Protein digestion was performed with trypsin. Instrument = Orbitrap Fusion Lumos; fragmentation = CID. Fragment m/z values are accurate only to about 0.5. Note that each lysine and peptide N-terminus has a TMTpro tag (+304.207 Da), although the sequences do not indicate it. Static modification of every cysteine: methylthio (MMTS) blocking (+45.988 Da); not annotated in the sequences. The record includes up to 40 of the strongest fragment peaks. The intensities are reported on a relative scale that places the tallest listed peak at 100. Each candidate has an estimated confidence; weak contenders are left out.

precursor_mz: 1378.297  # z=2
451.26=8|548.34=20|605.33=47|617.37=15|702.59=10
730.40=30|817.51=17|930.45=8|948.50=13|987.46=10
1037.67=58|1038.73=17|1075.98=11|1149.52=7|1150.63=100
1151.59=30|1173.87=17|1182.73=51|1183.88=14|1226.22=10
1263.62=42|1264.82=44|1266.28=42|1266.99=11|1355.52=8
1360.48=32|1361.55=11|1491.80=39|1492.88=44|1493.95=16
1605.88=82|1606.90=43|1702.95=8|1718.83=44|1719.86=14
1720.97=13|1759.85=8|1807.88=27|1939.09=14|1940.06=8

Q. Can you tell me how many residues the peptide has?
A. 17 residues in total.

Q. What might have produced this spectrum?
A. SPQISMSDIDLNLKGPK
P(correct): 95%

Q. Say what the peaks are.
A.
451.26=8 y1|548.34=20 y2|605.33=47 y3|617.37=15 b3|702.59=10 ?
730.40=30 b4|817.51=17 b5|930.45=8 b6-H2O|948.50=13 b6|987.46=10 ?
1037.67=58 y4|1038.73=17 y4 iso1|1075.98=11 b14^2+|1149.52=7 ?|1150.63=100 b8 or y5
1151.59=30 ?|1173.87=17 y16-H2O^2+|1182.73=51 y16^2+|1183.88=14 ?|1226.22=10 ?
1263.62=42 b9|1264.82=44 y6|1266.28=42 ?|1266.99=11 ?|1355.52=8 ?
1360.48=32 ?|1361.55=11 ?|1491.80=39 b11|1492.88=44 y8|1493.95=16 y8 iso1
1605.88=82 y9 or b12|1606.90=43 ?|1702.95=8 y10-H2O|1718.83=44 b13|1719.86=14 b13 iso1
1720.97=13 y10|1759.85=8 ?|1807.88=27 y11|1939.09=14 y12|1940.06=8 y12 iso1

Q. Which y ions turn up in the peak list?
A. y1, y2, y3, y4, y6, y8, y10, y11, y12 and y16.

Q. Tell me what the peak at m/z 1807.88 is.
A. That peak, m/z 1807.88, is y11: the last 11 residues (SDIDLNLKGPK), charge 1+.

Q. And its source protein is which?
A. Neuroblast differentiation-associated protein AHNAK (AHNAK, Q09666), residues 4516 to 4532.

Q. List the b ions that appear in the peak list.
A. b3, b4, b5, b6, b9, b11, b13 and b14.